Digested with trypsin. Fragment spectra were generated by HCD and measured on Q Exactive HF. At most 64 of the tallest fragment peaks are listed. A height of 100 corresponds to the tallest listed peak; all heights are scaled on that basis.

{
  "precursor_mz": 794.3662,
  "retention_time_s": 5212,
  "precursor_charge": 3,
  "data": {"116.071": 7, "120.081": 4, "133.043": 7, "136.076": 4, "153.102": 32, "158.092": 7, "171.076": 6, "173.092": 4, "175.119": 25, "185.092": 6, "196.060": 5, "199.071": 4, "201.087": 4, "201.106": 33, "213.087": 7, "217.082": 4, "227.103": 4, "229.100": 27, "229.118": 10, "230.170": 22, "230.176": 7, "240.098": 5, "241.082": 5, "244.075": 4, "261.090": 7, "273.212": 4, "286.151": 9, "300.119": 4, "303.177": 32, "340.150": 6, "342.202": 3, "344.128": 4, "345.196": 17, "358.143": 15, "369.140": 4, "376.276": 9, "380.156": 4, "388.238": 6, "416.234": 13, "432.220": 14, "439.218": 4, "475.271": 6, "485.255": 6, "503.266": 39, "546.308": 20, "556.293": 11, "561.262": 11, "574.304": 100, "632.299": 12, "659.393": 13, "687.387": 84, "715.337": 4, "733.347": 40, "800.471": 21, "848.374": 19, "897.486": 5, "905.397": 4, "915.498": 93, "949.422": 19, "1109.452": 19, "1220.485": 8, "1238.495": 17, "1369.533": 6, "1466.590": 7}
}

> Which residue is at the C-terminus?
Arginine, written R.

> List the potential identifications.
1) [+229.1629]-DASALLDPMEC[+57.0215]TDTAEEQR: confident, 99%

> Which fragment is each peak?
- 133.043: C(cam) immonium
- 158.092: y1-NH3
- 173.092: int. TA
- 175.119: y1
- 185.092: int. DP-CO
- 199.071: int. TD-H2O
- 201.087: int. AE
- 201.106: int. PM-CO
- 213.087: int. DP
- 217.082: int. TD
- 229.100: int. PM
- 229.118: int. LD
- 230.170: intact tag
- 261.090: int. ME
- 286.151: y2-NH3
- 303.177: y2
- 342.202: int. LLD
- 344.128: int. DPM
- 345.196: b1
- 358.143: int. PME
- 388.238: a2
- 416.234: b2
- 432.220: y3
- 475.271: a3
- 485.255: b3-H2O
- 503.266: b3
- 546.308: a4
- 556.293: b4-H2O
- 561.262: y4
- 574.304: b4
- 632.299: y5
- 659.393: a5
- 687.387: b5
- 715.337: y6-H2O
- 733.347: y6
- 800.471: b6
- 848.374: y7
- 897.486: b7-H2O
- 915.498: b7
- 949.422: y8
- 1109.452: y9
- 1220.485: y10-H2O
- 1238.495: y10
- 1369.533: y11
- 1466.590: y12